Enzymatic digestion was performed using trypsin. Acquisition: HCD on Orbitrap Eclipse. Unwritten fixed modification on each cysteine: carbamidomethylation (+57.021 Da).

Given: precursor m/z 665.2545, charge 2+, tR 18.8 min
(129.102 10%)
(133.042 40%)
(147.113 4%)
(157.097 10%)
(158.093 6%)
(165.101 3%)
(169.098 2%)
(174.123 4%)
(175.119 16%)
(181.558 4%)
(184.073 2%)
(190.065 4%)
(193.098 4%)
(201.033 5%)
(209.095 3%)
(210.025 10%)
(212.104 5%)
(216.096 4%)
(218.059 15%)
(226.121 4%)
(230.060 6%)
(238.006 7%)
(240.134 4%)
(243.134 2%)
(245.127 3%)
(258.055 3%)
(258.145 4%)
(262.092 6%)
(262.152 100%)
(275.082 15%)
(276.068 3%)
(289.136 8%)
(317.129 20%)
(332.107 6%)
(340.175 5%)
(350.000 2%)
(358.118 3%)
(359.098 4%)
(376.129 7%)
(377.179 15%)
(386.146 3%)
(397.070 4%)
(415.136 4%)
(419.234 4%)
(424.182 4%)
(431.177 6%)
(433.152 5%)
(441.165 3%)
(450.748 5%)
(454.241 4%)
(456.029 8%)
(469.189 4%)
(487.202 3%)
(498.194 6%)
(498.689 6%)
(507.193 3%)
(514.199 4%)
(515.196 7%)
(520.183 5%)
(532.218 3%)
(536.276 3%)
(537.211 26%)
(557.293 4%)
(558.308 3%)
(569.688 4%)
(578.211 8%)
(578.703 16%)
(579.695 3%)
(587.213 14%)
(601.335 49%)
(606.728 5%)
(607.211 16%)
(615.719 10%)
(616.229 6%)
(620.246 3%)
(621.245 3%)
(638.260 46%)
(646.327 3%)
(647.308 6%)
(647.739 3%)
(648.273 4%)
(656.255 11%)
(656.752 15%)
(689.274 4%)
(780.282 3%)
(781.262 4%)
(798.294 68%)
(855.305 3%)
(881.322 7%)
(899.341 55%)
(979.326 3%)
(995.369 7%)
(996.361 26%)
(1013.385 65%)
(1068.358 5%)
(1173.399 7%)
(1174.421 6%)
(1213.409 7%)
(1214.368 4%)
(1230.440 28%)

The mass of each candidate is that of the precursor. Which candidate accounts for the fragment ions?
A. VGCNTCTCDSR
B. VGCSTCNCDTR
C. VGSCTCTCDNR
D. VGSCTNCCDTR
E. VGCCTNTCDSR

Option A.

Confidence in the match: 99%
Annotation:
a2+	129.102
immonium C(cam)	133.042
b2+	157.097
y1-NH3+	158.093
y1+	175.119
internal GC-CO	190.065
internal GC	218.059
y2-NH3+	245.127
y2+	262.152
internal CN	275.082
internal CD	276.068
a3+	289.136
b3+	317.129
internal CNT-H2O	358.118
internal CNT	376.129
y3+	377.179
b4+	431.177
internal GCNT	433.152
y7-H2O++	441.165
y8-H2O++	498.194
y8-NH3++	498.689
y8++	507.193
b5-H2O+	514.199
b5-NH3+	515.196
y4-NH3+	520.183
b5+	532.218
y4+	537.211
y9-H2O++	578.211
y9-NH3++	578.703
y9++	587.213
y10-NH3++	607.211
y10++	615.719
y5-H2O+	620.246
y5+	638.260
precursor-H2O++	656.255
precursor-NH3++	656.752
y6-H2O+	780.282
y6-NH3+	781.262
y6+	798.294
y7-H2O+	881.322
y7+	899.341
y8-H2O+	995.369
y8-NH3+	996.361
y8+	1013.385
b9+	1068.358
y9+	1173.399
y10-NH3+	1213.409
y10+	1230.440